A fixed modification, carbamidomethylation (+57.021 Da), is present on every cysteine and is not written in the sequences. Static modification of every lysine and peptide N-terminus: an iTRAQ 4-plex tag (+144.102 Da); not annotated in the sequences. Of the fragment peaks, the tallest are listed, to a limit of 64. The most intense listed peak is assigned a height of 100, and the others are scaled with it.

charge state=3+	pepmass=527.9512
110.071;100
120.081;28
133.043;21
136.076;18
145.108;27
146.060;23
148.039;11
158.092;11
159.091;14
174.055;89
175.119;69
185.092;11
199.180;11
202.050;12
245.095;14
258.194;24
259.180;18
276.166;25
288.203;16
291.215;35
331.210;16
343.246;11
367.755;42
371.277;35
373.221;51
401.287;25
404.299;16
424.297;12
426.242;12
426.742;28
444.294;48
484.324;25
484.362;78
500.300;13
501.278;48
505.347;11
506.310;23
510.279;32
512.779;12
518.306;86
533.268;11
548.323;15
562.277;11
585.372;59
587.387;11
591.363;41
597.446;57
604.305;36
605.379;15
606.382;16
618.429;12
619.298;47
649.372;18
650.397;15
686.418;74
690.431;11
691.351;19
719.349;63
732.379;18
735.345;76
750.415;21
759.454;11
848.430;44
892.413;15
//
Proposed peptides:
- SVLFVCLGNICR (confidence 99%)
PTMs: only the fixed ones | Elemental formula: C66[13C]3H116N19[15N]O18S2 | Error: +1.8 ppm | Explained intensity: 19% | Species: Mus musculus | Observed mass: 1580.832 Da | Residues the ladder does not order: S1-V2, N9-C11
Explained peaks:
m/z 175.119: y1 +R
m/z 562.277: y4 +NIC
m/z 619.298: y5 +G
m/z 732.379: y6 +L
m/z 892.413: y7 +C
m/z 331.210: b2 +SV
m/z 444.294: b3 +L
m/z 591.363: b4 +F
m/z 690.431: b5 +V
m/z 158.092: y1-NH3
m/z 120.081: immonium F
m/z 133.043: immonium C(cam)
m/z 145.108: intact tag

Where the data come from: The origin of the sample is Mus musculus. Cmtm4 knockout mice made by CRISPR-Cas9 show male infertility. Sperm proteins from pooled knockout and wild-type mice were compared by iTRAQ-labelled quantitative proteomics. The sample: material: sperm; itraq mix: Cmtm4 knockout and wild type. The proteins were cleaved with trypsin. Data acquired on Q Exactive.